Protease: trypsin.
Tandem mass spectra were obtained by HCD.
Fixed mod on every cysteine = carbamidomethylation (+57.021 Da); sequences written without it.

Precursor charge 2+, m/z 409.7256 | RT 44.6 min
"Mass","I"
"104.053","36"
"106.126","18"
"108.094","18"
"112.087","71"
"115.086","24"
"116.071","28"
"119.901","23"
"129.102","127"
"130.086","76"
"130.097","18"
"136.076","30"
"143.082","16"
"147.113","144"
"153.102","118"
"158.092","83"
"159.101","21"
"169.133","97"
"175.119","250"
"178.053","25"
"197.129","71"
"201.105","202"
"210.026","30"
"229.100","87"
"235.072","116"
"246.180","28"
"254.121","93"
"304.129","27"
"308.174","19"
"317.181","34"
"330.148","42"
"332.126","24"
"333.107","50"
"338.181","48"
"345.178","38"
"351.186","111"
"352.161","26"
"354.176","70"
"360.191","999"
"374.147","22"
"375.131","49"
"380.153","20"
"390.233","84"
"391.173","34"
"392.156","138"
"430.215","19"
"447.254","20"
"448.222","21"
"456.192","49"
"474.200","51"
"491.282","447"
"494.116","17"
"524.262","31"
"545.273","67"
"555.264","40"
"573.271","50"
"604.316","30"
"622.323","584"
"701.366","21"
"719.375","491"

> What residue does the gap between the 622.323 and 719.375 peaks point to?
Gap of 97.052 observed, consistent with residue mass 97.053 for proline (P).

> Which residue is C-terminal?
Lysine [K].

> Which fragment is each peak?
y1	147.113
y2	246.180
y4	390.233
y5	491.282
y6	622.323
y7	719.375
y7++	360.191
b2	197.129
b6	573.271
y1-H2O	129.102
y1-NH3	130.086
y6-H2O	604.316
y7-H2O	701.366
y7-H2O++	351.186
b6-H2O	555.264
a2	169.133
a6	545.273
int. PM-CO	201.105
int. PM	229.100
int. PMT	330.148
int. TSGV	345.178
int. PMTSG	474.200
imm(M)	104.053

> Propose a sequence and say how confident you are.
- VPMTSGVK (99%)

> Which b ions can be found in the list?
b2 and b6.

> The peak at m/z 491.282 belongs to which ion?
m/z 491.282 is identified as y5, representing the last 5 residues (TSGVK), charge 1+.

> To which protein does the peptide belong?
Sarcoplasmic/endoplasmic reticulum calcium ATPase 2 (ATP2A2, P16615), residues 534 to 541.